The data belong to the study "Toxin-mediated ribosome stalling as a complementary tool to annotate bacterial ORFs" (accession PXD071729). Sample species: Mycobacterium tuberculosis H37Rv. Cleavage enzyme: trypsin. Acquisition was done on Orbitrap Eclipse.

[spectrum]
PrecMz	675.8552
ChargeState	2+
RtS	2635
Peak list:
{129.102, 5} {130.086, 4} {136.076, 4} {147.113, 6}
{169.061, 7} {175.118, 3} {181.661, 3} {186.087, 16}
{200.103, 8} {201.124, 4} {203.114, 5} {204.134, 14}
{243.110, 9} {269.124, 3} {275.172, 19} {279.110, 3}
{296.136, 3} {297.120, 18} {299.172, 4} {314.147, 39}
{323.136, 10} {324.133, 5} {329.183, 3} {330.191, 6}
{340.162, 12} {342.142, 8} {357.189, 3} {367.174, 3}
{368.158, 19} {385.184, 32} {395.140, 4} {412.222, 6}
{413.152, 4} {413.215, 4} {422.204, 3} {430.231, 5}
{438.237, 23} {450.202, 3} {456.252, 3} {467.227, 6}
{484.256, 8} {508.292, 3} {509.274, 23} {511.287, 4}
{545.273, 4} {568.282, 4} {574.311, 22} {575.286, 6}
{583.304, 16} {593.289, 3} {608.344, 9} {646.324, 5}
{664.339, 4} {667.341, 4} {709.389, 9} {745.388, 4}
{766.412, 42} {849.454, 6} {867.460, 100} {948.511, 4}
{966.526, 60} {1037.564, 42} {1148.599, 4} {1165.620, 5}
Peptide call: ANQAVTGTVAYAGK
ID confidence: almost certain
Chemical formula: C58H95N17O20; Mass error: +1.4 ppm; Explained intensity: 80%; Backbone bonds with an ion: 12 of 13; Protein match: Possible lipoprotein LprO (lprO, O07423); Location: 189-202; Organism: Mycobacterium tuberculosis; Residues the ladder does not order: A1-N2
Peak annotations: 129.102 (y1-H2O) | 130.086 (y1-NH3) | 136.076 (imm Y) | 147.113 (y1) | 169.061 (b2-NH3) | 186.087 (b2) | 200.103 (internal-QA) | 201.124 (internal-VT) | 204.134 (y2) | 243.110 (internal-NQ) | 275.172 (y3) | 296.136 (b3-H2O) | 297.120 (b3-NH3) | 299.172 (internal-QAV) | 314.147 (b3) | 329.183 (internal-AVTG) | 357.189 (a4) | 367.174 (b4-H2O) | 368.158 (b4-NH3) | 385.184 (b4) | 413.215 (internal-NQAV) | 438.237 (y4) | 467.227 (b5-NH3) | 484.256 (b5) | 509.274 (y5) | 574.311 (y12-H2O++) | 608.344 (y6) | 667.341 (parent-NH3++) | 709.389 (y7) | 766.412 (y8) | 849.454 (y9-H2O) | 867.460 (y9) | 948.511 (y10-H2O) | 966.526 (y10) | 1037.564 (y11) | 1148.599 (y12-NH3) | 1165.620 (y12)